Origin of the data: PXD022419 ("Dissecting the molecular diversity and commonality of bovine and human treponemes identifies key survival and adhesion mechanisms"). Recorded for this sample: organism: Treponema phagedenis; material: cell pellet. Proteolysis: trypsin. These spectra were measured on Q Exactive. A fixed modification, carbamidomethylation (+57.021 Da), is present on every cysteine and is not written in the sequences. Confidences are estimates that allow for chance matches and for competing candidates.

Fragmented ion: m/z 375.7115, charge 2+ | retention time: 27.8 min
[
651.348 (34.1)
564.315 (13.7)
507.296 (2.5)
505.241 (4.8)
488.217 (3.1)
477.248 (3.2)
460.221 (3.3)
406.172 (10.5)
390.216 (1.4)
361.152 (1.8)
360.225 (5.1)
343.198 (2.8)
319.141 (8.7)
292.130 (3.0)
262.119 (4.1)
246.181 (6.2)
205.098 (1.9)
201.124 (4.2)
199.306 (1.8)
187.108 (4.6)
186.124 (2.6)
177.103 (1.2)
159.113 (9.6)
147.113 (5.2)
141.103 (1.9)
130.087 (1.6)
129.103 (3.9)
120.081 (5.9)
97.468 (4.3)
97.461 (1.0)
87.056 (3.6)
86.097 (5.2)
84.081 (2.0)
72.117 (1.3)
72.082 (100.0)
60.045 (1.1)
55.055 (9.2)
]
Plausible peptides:
* VSGFNVK [99%]
Mods: none; Formula: C34H55N9O10; Error: +1.7 ppm; Cleavages seen: 6 of 6; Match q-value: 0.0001; Stretches of unproven order: none
Fragment matches:
* 72.082 = Imm-V
* 651.348 = y6
* 564.315 = y5
* 406.172 = int. SGFN
* 159.113 = a2
* 319.141 = int. GFN
* 246.181 = y2
* 120.081 = Imm-F
* 147.113 = y1
* 360.225 = y3
* 505.241 = b5
* 187.108 = b2
* 262.119 = int. FN
* 129.103 = y1-H2O
* 87.056 = Imm-N
* 477.248 = a5
* 488.217 = b5-NH3
* 292.130 = int. SGF
* 343.198 = y3-NH3
* 507.296 = y4
* 84.081 = Imm-K-NH3
* 205.098 = int. GF
* 130.087 = y1-NH3
* 177.103 = int. GF-CO
* 60.045 = Imm-S